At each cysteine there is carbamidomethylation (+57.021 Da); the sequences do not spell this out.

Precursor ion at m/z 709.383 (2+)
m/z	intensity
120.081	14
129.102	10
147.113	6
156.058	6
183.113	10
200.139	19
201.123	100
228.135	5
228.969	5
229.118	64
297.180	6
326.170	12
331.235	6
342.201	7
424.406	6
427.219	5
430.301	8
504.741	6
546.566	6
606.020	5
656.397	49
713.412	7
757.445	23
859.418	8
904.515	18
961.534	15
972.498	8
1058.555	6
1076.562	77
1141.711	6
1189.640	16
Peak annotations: imm F = 120.08; y1-H2O+ = 129.10; y1+ = 147.11; y2-H2O+ = 200.14; a2+ = 201.12; b2+ = 229.12; internal PEV = 326.17; y3+ = 331.24; b3+ = 342.20; internal TPEV = 427.22; y4+ = 430.30; y6+ = 656.40; y7+ = 757.45; b8+ = 859.42; y8+ = 904.52; y9+ = 961.53; y10-H2O+ = 1058.56; y10+ = 1076.56; y11+ = 1189.64
Interpretation: N(+0.98)ILN(+0.98)GFTPEVLAK (prob. 95%)
Explained intensity: 86%
Bonds covered: 10 of 12
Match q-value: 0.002
Order taken from the database: N1-I2, L11-A12

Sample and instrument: Proteins were subjected to digestion with trypsin. Instrument: Orbitrap Exploris 480 (fragmentation by HCD).